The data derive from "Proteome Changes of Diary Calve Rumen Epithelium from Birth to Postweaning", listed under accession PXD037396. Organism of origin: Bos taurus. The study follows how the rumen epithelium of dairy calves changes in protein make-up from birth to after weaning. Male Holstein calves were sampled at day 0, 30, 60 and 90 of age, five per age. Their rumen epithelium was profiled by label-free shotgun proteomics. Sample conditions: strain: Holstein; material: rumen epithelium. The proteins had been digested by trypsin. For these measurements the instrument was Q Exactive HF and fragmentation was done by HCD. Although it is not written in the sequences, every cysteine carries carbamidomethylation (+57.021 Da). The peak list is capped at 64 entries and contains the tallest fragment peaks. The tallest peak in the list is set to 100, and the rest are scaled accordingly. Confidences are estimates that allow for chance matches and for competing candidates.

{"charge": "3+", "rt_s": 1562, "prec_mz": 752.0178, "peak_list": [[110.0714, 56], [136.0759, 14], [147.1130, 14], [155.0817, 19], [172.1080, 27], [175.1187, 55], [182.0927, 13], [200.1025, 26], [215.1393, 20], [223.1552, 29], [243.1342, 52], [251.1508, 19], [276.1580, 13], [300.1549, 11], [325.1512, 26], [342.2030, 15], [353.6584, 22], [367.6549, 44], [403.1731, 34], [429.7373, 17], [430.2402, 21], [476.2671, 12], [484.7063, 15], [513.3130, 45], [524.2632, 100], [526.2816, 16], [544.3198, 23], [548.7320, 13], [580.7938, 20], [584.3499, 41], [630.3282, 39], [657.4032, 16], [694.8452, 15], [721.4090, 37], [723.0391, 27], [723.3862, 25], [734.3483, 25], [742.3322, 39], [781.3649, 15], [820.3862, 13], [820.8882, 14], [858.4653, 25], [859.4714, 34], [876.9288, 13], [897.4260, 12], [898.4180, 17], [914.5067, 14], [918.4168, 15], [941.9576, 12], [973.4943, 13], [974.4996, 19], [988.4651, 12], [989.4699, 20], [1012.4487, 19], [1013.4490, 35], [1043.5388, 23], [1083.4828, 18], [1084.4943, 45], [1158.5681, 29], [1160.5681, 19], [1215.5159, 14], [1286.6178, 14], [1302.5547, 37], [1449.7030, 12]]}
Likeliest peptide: HIDCAHAYQN[Deamidated]EEQIGQAIR - 0.95
PTMs: deamidation on N10 | Precursor mass error: +3.7 ppm | Intensity explained: 28% | Bonds covered: 10 of 18 | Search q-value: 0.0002 | Measured neutral mass: 2253.032 Da
Peak annotations:
110.0714  immonium H
175.1187  y(1)
367.6549  b(6)²⁺
403.1731  b(7)²⁺
223.1552  a(2)
1158.5681  y(10)
1043.5388  y(9)
544.3198  y(5)
251.1508  b(2)
657.4032  y(6)
484.7063  b(8)²⁺
136.0759  immonium Y
914.5067  y(8)
820.8882  y(14)-NH3²⁺
1286.6178  y(11)
548.7320  b(9)²⁺
820.3862  y(14)-H2O²⁺
1449.7030  y(12)